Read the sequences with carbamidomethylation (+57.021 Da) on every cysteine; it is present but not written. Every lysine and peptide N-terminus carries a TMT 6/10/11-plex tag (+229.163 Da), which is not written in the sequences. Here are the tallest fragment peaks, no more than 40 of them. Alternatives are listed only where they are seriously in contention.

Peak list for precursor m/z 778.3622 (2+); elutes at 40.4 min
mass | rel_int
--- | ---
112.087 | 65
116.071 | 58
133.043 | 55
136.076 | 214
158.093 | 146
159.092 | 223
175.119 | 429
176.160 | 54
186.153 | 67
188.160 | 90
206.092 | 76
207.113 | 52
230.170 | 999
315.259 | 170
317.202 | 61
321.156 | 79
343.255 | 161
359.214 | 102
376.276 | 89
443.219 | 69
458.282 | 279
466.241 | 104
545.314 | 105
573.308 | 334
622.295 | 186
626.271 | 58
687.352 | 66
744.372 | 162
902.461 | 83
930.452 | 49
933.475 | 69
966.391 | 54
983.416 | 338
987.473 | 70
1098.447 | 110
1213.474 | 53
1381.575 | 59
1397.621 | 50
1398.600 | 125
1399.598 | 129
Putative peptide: IDDNGWGCAYR
Certainty: secure
Close rivals: none in contention
Mods: only the fixed ones | Molecular formula: C64[13C]4H99N18[15N]O21S | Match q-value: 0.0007 | Protein match: Ufm1-specific protease 2 (Ufsp2, Q99K23) | Location: 287-297 | Organism: Mus musculus | Neutral mass: 1554.710 Da | Stretches of unproven order: C8-Y10
Peak assignments:
| m/z | ion |
|---|---|
| 112.087 | imm(R-NH3) |
| 133.043 | imm(C(cam)) |
| 136.076 | imm(Y) |
| 158.093 | y1-NH3 |
| 159.092 | imm(W) |
| 175.119 | y1 |
| 230.170 | whole tag |
| 315.259 | a1 |
| 321.156 | y2-NH3 |
| 343.255 | b1 |
| 458.282 | b2 |
| 545.314 | a3 |
| 573.308 | b3 |
| 626.271 | y5 |
| 687.352 | b4 |
| 744.372 | b5 |
| 902.461 | a6 |
| 930.452 | b6 |
| 966.391 | y8-NH3 |
| 983.416 | y8 |
| 987.473 | b7 |
| 1098.447 | y9 |
| 1213.474 | y10 |

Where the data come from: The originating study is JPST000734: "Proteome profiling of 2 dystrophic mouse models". The analysed material came from Mus musculus. Recorded for this sample: strain: C57BL/6 background; material: tibialis anterior muscle; health: mixed: healthy and Duchenne muscular dystrophy models; multiplexed genotypes: wild type, mdx, mdx52 (3 mice each); fraction: IEF fraction 21. Proteolysis: trypsin. Mass spectrometer Q Exactive, fragmentation HCD.